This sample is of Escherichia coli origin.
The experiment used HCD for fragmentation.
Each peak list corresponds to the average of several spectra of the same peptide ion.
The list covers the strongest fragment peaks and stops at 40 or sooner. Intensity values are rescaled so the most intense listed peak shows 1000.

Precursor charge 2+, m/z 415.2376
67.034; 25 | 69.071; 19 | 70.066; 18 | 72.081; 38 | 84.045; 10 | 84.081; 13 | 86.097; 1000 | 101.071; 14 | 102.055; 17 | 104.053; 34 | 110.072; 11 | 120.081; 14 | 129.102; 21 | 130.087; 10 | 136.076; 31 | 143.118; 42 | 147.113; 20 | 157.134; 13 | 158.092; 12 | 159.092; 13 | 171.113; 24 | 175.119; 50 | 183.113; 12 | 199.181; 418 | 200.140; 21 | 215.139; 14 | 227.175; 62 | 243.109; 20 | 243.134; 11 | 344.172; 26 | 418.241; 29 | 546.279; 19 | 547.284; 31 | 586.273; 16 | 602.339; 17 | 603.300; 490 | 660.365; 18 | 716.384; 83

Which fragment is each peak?
y1: 175.119
y4: 546.279
y5: 603.300
y6: 716.384
b2: 227.175
y1-NH3: 158.092
y2-NH3: 344.172
y5-NH3: 586.273
a2: 199.181
internal IG-CO: 143.118
internal IG: 171.113
internal GGQ: 243.109
imm Q-NH3: 84.045
imm L/I: 86.097
imm Q: 101.071
imm W: 159.092

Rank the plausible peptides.
IIGGQWR (99%)